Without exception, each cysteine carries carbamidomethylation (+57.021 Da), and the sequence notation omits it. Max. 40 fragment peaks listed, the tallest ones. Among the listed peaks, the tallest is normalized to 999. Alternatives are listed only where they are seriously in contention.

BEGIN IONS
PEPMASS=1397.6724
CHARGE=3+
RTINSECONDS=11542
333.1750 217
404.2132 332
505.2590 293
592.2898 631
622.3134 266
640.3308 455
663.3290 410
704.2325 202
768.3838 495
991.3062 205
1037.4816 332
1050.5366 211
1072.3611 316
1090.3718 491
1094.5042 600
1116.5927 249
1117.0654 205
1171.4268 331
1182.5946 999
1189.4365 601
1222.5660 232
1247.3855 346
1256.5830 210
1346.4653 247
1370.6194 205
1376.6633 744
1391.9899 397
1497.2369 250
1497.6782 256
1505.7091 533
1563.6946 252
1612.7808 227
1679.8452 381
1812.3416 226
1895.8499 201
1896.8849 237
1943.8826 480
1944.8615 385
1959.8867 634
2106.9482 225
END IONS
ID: [Gln->pyro-Glu]-QLTDKSQSLVDGAAQAVYNKFPYTTQMQGPNYASTAEGK
Probability correct: 90%
Mods: cyclisation to pyroglutamate on the N-terminus
Formula: C183H280N48O63S
Theoretical neutral mass: 4189.9903 Da
Mass error: +1.2 ppm
Backbone bonds with an ion: 9 of 38
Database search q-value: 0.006
Stretches of unproven order: Q1-F21, P22-M27, P30-Y32, E37-K39
Identified fragments: 333.1750 = y3, 404.2132 = y4, 505.2590 = y5, 592.2898 = y6, 663.3290 = y7, 1037.4816 = y10, 1094.5042 = y11, 1222.5660 = y12, 1391.9899 = precursor-17^3, 1943.8826 = y18

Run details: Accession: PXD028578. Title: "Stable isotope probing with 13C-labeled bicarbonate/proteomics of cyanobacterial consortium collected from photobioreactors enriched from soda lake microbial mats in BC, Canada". The material is from Phormidium sp. OSCR. Sample conditions: material: cell pellet; treatment: 13C-bicarbonate (2% 13C); setting: stirred photobioreactor, 16:8 h light:dark. The protease used was trypsin. Instrument = Q Exactive; fragmentation = HCD.